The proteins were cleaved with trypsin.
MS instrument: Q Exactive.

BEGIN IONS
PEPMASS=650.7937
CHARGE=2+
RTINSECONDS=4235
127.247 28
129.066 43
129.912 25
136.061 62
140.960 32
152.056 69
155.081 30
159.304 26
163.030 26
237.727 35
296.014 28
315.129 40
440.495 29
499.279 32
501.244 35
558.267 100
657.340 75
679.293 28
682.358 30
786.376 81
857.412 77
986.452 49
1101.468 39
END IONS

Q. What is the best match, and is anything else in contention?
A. AGADEAEVGYYR
How sure: 99%

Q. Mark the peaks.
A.
b2	129.066
b4	315.129
y3	501.244
y4	558.267
y5	657.340
y6	786.376
y7	857.412
y8	986.452

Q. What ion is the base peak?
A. For m/z 558.267, the assignment is y4: the last 4 residues (GYYR), charge 1+.

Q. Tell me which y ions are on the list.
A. y3, y4, y5, y6, y7 and y8.

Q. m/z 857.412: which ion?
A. The peak at m/z 857.412 is the ion y7, which here means the last 7 residues (AEVGYYR), charge 1+.

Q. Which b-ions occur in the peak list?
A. b2 and b4.